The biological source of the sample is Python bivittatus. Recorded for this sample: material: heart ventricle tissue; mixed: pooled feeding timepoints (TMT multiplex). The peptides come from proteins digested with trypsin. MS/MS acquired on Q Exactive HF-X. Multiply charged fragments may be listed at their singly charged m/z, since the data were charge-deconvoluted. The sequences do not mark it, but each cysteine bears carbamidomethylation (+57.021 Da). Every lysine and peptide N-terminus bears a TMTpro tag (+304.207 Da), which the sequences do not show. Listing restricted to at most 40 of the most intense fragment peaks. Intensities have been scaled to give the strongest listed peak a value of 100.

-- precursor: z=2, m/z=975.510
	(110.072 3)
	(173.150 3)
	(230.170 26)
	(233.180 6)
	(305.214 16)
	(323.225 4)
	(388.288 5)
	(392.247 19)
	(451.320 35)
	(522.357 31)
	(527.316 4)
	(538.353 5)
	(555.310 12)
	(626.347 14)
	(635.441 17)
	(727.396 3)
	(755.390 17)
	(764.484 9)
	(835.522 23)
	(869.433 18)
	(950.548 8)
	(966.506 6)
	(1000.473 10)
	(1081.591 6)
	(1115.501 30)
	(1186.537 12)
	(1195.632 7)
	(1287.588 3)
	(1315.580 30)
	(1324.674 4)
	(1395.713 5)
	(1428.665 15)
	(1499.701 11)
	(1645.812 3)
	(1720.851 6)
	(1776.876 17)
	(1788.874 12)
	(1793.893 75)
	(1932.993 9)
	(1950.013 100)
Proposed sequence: SYAENMDAEIAK (confidence 0.99)
Modifications: only the fixed ones | Theoretical neutral mass: 1949.0061 Da | Intensity explained: 73% | Cleavages seen: 11 of 11 | From protein: A-kinase anchor protein 12 isoform X1 (AKAP12, A0A9F3QTQ0) | Residues: 1581-1592 | Organism: Python bivittatus | Measured neutral mass: 1949.005 Da | Residues the ladder does not order: none
Peak labels: tag ion at 305.214, b1 at 392.247, y1 at 451.320, y2 at 522.357, a2 at 527.316, b2 at 555.310, b3 at 626.347, y3 at 635.441, a4 at 727.396, b4 at 755.390, y4 at 764.484, y5 at 835.522, b5 at 869.433, y6 at 950.548, precursor-H2O(2+) at 966.506, b6 at 1000.473, y7 at 1081.591, b7 at 1115.501, b8 at 1186.537, y8 at 1195.632, a9 at 1287.588, b9 at 1315.580, y9 at 1324.674, y10 at 1395.713, b10 at 1428.665, b11 at 1499.701, precursor at 1950.013